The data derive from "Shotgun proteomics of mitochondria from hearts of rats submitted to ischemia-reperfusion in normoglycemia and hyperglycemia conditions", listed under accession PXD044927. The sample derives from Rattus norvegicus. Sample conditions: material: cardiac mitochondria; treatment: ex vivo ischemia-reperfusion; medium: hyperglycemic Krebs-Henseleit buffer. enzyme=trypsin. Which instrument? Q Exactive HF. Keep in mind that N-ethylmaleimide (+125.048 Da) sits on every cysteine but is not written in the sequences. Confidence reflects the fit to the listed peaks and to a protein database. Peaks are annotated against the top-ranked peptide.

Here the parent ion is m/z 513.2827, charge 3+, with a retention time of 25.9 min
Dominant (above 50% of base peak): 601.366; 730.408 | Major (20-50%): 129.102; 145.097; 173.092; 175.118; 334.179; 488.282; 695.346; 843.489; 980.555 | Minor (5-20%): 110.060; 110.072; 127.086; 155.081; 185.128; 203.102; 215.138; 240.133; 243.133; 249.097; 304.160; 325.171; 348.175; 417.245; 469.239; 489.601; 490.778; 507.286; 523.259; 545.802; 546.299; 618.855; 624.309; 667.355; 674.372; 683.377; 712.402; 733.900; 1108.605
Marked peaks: 175.12 [y(1)+], 304.16 [y(2)+], 417.25 [y(3)+], 488.28 [y(4)+], 601.37 [y(5)+], 730.41 [y(6)+], 843.49 [y(7)+], 980.56 [y(8)+], 490.78 [y(8)++], 1108.61 [y(9)+], 618.86 [y(10)++], 683.38 [y(11)++], 733.90 [y(12)++], 489.60 [y(12)+++], 173.09 [b(2)+], 695.35 [b(6)+], 348.18 [b(6)++], 469.24 [b(8)++], 712.40 [y(6)-H2O+], 545.80 [y(9)-H2O++], 546.30 [y(9)-NH3++], 674.37 [y(11)-H2O++], 155.08 [b(2)-H2O+], 145.10 [a(2)+], 667.36 [a(6)+], 185.13 [internal LA], 215.14 [internal IE-CO], 243.13 [internal IE], 523.26 [internal EKQH], 110.07 [immonium H]
Hits:
  ATEKQHIELALER [confident, 99%]
PTMs: none; Theoretical neutral mass: 1536.8260 Da; Backbone bonds with an ion: 12 of 12; Source protein: MICOS complex subunit Mic60 (Immt, Q3KR86); Neutral mass: 1536.826 Da; Stretches of unproven order: none